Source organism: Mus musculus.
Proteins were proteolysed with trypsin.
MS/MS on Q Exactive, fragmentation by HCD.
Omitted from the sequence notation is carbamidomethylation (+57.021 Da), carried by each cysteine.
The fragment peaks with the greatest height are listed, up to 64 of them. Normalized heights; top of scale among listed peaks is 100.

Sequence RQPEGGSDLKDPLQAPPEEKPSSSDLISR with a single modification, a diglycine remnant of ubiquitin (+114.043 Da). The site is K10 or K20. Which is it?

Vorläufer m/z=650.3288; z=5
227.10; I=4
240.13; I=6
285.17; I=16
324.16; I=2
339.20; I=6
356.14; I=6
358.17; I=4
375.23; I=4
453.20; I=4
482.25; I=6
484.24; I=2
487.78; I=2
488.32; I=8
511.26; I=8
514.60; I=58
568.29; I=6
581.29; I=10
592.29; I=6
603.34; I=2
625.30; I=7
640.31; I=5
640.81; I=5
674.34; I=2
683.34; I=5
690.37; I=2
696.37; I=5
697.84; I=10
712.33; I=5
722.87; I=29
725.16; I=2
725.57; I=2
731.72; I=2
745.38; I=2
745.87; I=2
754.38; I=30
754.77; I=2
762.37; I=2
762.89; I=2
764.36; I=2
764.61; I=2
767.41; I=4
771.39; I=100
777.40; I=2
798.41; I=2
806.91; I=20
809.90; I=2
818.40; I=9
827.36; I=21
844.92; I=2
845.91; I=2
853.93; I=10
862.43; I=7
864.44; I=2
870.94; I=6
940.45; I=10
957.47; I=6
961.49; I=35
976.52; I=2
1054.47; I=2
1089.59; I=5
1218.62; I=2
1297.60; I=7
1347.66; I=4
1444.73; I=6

The modification resides on K10; written in full, RQPEGGSDLK[GG]DPLQAPPEEKPSSSDLISR. Putting the modification on K10 matches y14^3 at 514.60, b13^2 at 754.38 and y14^2 at 771.39; putting it on K20 does not.

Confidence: 99%
Assigned peaks:
227.10  int(PE)
285.17  b2
324.16  int(PPE)
339.20  int(PLQ)
356.14  int(PEE)
358.17  int(K[GG]D)
375.23  y3
453.20  int(PPEE)
482.25  y13^3
484.24  int(PEEK)
488.32  y4
511.26  b4
514.60  y14^3
581.29  int(PPEEK)
603.34  y5
625.30  b6
640.31  b11-H2O^2
640.81  b11-H2O^2 isotope
674.34  y12^2
690.37  y6
697.84  b12^2
712.33  b7
722.87  y13^2
745.38  b13-H2O^2
745.87  b13-NH3^2
754.38  b13^2
762.89  y14-NH3^2
771.39  y14^2
798.41  y15-NH3^2
806.91  y15^2
809.90  b14-NH3^2
818.40  b14^2
827.36  b8
844.92  b15-H2O^2
853.93  b15^2
862.43  y16-NH3^2
864.44  y8
870.94  y16^2
940.45  b9
961.49  y9
1089.59  y10
1218.62  y11
1297.60  b11
1347.66  y12
1444.73  y13